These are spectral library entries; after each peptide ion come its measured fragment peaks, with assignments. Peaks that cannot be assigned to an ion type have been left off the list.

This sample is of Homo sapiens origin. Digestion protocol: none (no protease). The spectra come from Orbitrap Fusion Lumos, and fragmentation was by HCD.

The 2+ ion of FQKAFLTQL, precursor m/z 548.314
120.081: 100 imm. F
132.102: 54 y1+
242.150: 40 y2-H2O+
243.134: 43 y2-NH3+
260.161: 18 y2+
276.134: 32 b2+
344.182: 15 y3-NH3+
460.292: 15 internal KAFL
622.335: 20 b5+
735.421: 28 b6+
818.458: 24 b7-H2O+
820.497: 28 y7+
836.467: 15 b7+
Certainty: 99%

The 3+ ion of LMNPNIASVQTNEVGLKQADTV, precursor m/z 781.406
118.086: 14 y1+
189.087: 10 internal DT-CO
201.123: 14 y2-H2O+
212.103: 43 internal NP
216.098: 20 internal TN
217.082: 18 internal DT
217.137: 44 a2+
219.134: 40 y2+
228.134: 11 internal NI
244.093: 14 internal NE
245.132: 42 b2+
325.187: 34 internal PNI
345.140: 17 internal TNE
359.175: 33 b3+
396.224: 21 internal PNIA
427.266: 10 internal GLKQ
439.230: 10 internal NPNI
443.225: 11 internal VQTN
483.255: 12 internal PNIAS
553.246: 12 b5-NH3+
570.270: 17 b5+
643.341: 10 y6-H2O+
661.352: 50 y6+
666.328: 20 b6-NH3+
683.354: 41 b6+
737.367: 13 b7-NH3+
754.391: 23 b7+
774.434: 11 y7+
813.448: 39 y8-H2O+
823.413: 16 b8-H2O+
831.458: 100 y8+
841.428: 14 b8+
912.513: 10 y9-H2O+
930.527: 46 y9+
940.484: 14 b9+
1059.567: 11 y10+
1173.617: 16 y11+
1274.662: 19 y12+
Certainty: 99%

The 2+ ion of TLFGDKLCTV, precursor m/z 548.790
118.086: 4 y1+
120.081: 15 imm. F
187.144: 100 a2+
197.128: 12 b2-H2O+
215.139: 29 b2+
219.134: 6 y2+
320.123: 3 internal FGD
414.234: 4 internal GDKL
441.723: 3 y8++
448.219: 10 internal FGDK
563.321: 3 y5+
678.348: 4 y6+
717.359: 3 y7-H2O+
735.370: 20 y7+
775.435: 2 b7+
864.428: 7 y8-H2O+
878.446: 3 b8+
882.439: 60 y8+
979.492: 2 b9+
Certainty: 99%

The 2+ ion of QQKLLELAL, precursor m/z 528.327
132.102: 85 y1+
185.128: 24 y2-H2O+
203.139: 100 y2+
215.139: 17 internal LE-CO
240.098: 8 b2-NH3+
243.134: 26 internal LE
316.223: 8 y3+
356.218: 13 internal LLE
361.714: 10 b6-H2O++
418.255: 27 b7-H2O++
427.259: 19 b7++
453.774: 25 b8-H2O++
462.779: 9 b8++
481.276: 22 b4-NH3+
484.313: 8 internal KLLE
519.322: 42 p-H2O++
593.377: 12 b5-H2O+
594.361: 25 b5-NH3+
611.384: 9 b5+
722.420: 36 b6-H2O+
723.405: 64 b6-NH3+
740.431: 34 b6+
799.529: 11 y7+
835.504: 33 b7-H2O+
836.492: 53 b7-NH3+
853.513: 18 b7+
906.541: 19 b8-H2O+
907.532: 19 b8-NH3+
924.547: 13 b8+
Certainty: 99%

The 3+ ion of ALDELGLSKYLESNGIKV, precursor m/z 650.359
136.076: 28 imm. Y
157.134: 80 a2+
173.128: 11 internal LS-CO
185.128: 41 b2+
201.124: 9 internal LS
216.134: 15 internal SK
217.082: 9 internal ES
229.118: 13 internal LD
243.134: 25 internal EL
245.077: 22 internal DE
246.181: 44 y2+
277.154: 23 internal YL
300.156: 21 b3+
358.161: 19 internal LDE
415.182: 13 internal DELG
429.198: 18 b4+
617.361: 20 y6+
619.343: 14 y11++
694.372: 9 b7-H2O+
704.400: 42 y13++
746.406: 26 y7+
760.938: 25 y14++
825.463: 16 y15++
859.483: 14 y8+
873.968: 9 y16-H2O++
874.459: 10 y16-NH3++
882.973: 75 y16++
883.474: 100 y16++ 13C
939.515: 10 y17++
940.019: 17 y17++ 13C
1022.549: 21 y9+
1150.643: 13 y10+
1237.685: 16 y11+
Certainty: 99%